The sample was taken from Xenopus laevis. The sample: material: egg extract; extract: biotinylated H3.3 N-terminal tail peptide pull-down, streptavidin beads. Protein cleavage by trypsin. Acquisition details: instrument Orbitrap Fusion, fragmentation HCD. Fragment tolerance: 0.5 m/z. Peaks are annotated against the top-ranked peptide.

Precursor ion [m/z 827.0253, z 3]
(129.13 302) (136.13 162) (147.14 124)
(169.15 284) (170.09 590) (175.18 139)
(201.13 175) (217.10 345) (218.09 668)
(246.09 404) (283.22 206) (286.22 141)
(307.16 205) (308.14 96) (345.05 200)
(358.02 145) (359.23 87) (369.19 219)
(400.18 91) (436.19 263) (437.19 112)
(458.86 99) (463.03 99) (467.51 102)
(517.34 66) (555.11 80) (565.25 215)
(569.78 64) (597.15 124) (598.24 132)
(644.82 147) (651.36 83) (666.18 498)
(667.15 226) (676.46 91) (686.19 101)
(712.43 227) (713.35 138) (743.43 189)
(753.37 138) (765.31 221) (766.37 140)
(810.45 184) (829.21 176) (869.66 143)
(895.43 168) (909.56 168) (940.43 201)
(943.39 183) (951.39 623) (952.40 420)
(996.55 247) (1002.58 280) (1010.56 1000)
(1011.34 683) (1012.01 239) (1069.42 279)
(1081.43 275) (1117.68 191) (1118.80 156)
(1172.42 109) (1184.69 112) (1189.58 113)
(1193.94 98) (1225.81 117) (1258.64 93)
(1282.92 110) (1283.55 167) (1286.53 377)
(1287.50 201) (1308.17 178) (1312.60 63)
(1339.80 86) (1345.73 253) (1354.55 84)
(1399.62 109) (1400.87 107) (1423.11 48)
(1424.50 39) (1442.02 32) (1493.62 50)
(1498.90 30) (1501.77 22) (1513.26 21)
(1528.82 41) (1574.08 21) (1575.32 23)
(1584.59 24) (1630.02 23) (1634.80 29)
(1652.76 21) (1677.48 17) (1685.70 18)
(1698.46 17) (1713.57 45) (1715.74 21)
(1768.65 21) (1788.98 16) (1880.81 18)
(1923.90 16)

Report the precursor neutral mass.
Computed: 2478.054 Da. Method: (m/z − 1.00728) × 3.

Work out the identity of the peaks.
{"147.14": "y1", "307.16": "y3", "436.19": "y4", "565.25": "y5", "283.22": "y5++", "666.18": "y6", "765.31": "y7", "951.39": "y9", "597.15": "y11++", "712.43": "y13++", "1010.56": "y18++", "1117.68": "y20++", "246.09": "b2", "345.05": "b3", "1286.53": "b11", "1399.62": "b12", "1528.82": "b13", "129.13": "y1-H2O", "1634.80": "y15-NH3", "810.45": "b7-H2O", "218.09": "a2", "667.15": "y6 M+1", "766.37": "y7 M+1", "952.40": "y9 M+1", "1287.50": "b11 M+1"}

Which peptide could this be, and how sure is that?
- NMVDPRDIDDDLEGEVTEECGK, probability 0.98

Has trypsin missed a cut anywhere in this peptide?
The chain stayed uncut after R6, which makes 1.

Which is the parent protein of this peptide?
RRM domain-containing protein (XELAEV_18032548mg, A0A974CQ70), residues 452 to 473 (not unique: other genes encoding it, 1).